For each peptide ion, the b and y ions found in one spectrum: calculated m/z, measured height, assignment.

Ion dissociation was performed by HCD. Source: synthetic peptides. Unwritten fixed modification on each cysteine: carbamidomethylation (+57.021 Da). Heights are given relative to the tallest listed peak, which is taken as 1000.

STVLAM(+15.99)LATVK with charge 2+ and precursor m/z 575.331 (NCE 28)
'147.113': 110 y1
'189.087': 330 b2
'246.181': 60 y2
'288.155': 360 b3
'347.229': 230 y3
'375.215': 50 y7++
'401.239': 120 b4
'418.266': 120 y4
'431.757': 150 y8++
'472.277': 40 b5
'481.291': 250 y9++
'531.350': 100 y5
'531.815': 20 y10++
'619.312': 20 b6
'678.385': 290 y6
'732.396': 20 b7
'749.423': 1000 y7
'803.433': 10 b8
'862.507': 860 y8
'961.575': 290 y9

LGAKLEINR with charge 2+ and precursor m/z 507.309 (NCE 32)
'171.113': 280 b2
'175.119': 220 y1
'242.150': 50 b3
'289.162': 50 y2
'370.245': 110 b4
'386.737': 330 y6++
'402.246': 170 y3
'422.256': 180 y7++
'450.767': 520 y8++
'483.329': 90 b5
'531.289': 540 y4
'612.372': 40 b6
'644.373': 1000 y5
'772.468': 200 y6
'843.505': 80 y7
'900.526': 150 y8

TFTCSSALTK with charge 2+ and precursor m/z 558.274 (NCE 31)
'147.113': 210 y1
'248.160': 110 y2
'249.123': 340 b2
'350.171': 50 b3
'361.245': 60 y3
'383.692': 50 y7++
'432.282': 30 y4
'434.216': 130 y8++
'507.750': 40 y9++
'519.314': 90 y5
'606.346': 290 y6
'766.376': 300 y7
'867.424': 1000 y8
'1014.492': 20 y9

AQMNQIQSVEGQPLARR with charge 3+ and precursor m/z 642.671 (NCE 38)
'175.119': 330 y1
'200.103': 730 b2
'306.701': 80 y5++
'331.143': 30 b3
'399.241': 240 y7++
'402.257': 10 y3
'445.186': 50 b4
'463.762': 70 y8++
'513.296': 70 y9++
'556.812': 270 y10++
'620.841': 470 y11++
'677.383': 460 y12++
'741.413': 280 y13++
'797.474': 150 y7
'798.434': 590 y14++
'863.954': 1000 y15++
'926.517': 50 y8
'1025.585': 30 y9
'1112.617': 80 y10
'1240.676': 40 y11

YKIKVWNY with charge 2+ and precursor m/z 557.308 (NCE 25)
'182.081': 200 y1
'292.166': 420 b2
'296.124': 180 y2
'405.250': 140 b3
'409.750': 20 b6++
'466.771': 230 b7++
'475.777': 340 y7++
'482.203': 100 y3
'533.345': 70 b4
'581.272': 50 y4
'632.413': 110 b5
'709.367': 220 y5
'818.492': 180 b6
'822.451': 1000 y6
'932.535': 180 b7
'950.546': 110 y7

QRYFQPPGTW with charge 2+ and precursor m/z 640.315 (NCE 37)
'205.097': 330 y1
'285.167': 110 b2
'306.145': 160 y2
'362.182': 80 b5++
'363.166': 20 y3
'410.709': 30 b6++
'448.230': 60 b3
'460.219': 240 y4
'557.272': 730 y5
'595.299': 300 b4
'723.357': 1000 b5
'820.410': 50 b6
'974.484': 90 b8
'1075.532': 40 b9

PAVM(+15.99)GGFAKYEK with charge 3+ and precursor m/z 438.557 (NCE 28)
'147.113': 750 y1
'169.097': 340 b2
'268.166': 100 b3
'276.155': 70 y2
'284.160': 40 y4++
'319.679': 70 y5++
'393.213': 50 y6++
'415.201': 60 b4
'439.219': 1000 y3
'450.235': 100 y8++
'472.222': 60 b5
'519.758': 40 b10++
'523.752': 390 y9++
'529.244': 140 b6
'567.314': 150 y4
'573.287': 420 y10++
'584.279': 90 b11++
'608.805': 400 y11++
'638.351': 190 y5
'676.312': 70 b7
'747.349': 70 b8
'785.419': 50 y6
'842.441': 40 y7
'899.462': 170 y8
'1046.498': 40 y9

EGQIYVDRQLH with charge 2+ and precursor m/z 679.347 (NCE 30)
'156.077': 940 y1
'187.071': 20 b2
'269.161': 100 y2
'315.130': 740 b3
'397.219': 20 y3
'428.214': 140 b4
'465.743': 120 y7++
'522.285': 80 y8++
'553.320': 220 y4
'586.315': 60 y9++
'591.277': 60 b5
'614.825': 160 y10++
'668.347': 300 y5
'767.416': 440 y6
'930.479': 1000 y7
'961.474': 40 b8
'1043.563': 340 y8
'1089.532': 120 b9
'1202.616': 400 b10

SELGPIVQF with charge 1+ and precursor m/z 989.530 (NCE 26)
'217.082': 30 b2
'294.145': 150 y2
'330.166': 30 b3
'387.187': 80 b4
'393.213': 150 y3
'484.240': 90 b5
'597.324': 620 b6
'603.350': 620 y5
'660.372': 560 y6
'696.393': 1000 b7
'773.456': 360 y7
'824.451': 430 b8

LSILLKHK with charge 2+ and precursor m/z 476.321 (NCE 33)
'147.113': 250 y1
'201.123': 560 b2
'284.172': 780 y2
'314.207': 370 b3
'319.721': 100 y5++
'376.263': 220 y6++
'412.267': 330 y3
'419.779': 370 y7++
'427.292': 170 b4
'525.351': 600 y4
'638.435': 1000 y5
'751.519': 470 y6
'838.551': 570 y7

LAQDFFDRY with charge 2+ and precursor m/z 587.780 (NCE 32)
'182.081': 50 y1
'185.128': 270 b2
'300.642': 20 y4++
'313.187': 60 b3
'338.182': 320 y2
'374.177': 50 y5++
'428.214': 50 b4
'453.209': 340 y3
'495.719': 30 y7++
'600.278': 580 y4
'747.346': 710 y5
'862.373': 1000 y6
'990.432': 620 y7
'1061.469': 470 y8

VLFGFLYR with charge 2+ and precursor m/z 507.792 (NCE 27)
'175.119': 20 y1
'213.160': 320 b2
'299.671': 10 y4++
'338.182': 40 y2
'360.228': 20 b3
'401.716': 90 y6++
'451.266': 60 y3
'458.258': 10 y7++
'598.335': 90 y4
'655.356': 370 y5
'802.425': 1000 y6
'915.509': 80 y7